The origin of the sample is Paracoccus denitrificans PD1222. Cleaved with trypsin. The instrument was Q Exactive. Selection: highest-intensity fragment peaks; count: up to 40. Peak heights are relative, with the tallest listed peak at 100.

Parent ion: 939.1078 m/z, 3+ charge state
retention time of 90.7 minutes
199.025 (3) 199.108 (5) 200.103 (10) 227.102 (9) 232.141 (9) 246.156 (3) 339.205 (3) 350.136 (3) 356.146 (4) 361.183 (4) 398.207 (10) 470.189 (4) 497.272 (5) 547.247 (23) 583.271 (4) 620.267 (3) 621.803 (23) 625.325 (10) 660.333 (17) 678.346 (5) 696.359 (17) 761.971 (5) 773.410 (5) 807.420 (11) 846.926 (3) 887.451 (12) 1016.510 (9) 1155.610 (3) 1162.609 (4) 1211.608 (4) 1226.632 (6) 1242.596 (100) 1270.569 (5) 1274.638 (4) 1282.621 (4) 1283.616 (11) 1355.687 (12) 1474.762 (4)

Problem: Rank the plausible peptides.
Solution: AQPTAQVQFDDC(cam)VIPEENLIGEEGR
How sure: 99%

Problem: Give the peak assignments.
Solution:
- 199.108: int PT
- 200.103: b2
- 227.102: int PE
- 232.141: y2
- 356.146: int PEE
- 361.183: y3
- 398.207: b4
- 470.189: int PEEN
- 497.272: int PTAQV
- 547.247: y5
- 583.271: int PEENL
- 621.803: y11(2+)
- 660.333: y6
- 678.346: y12(2+)
- 696.359: int PEENLI
- 773.410: y7
- 887.451: y8
- 1016.510: y9
- 1242.596: y11
- 1355.687: y12

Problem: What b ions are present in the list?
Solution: b2 and b4.

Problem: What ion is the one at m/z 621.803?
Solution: You are looking at y11(2+) at m/z 621.803, which corresponds to the last 11 residues (PEENLIGEEGR), charge 2+.

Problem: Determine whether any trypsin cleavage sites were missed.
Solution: Missed sites: 0.

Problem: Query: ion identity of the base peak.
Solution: The peak at m/z 1242.596 belongs to y11, i.e. the last 11 residues (PEENLIGEEGR), charge 1+.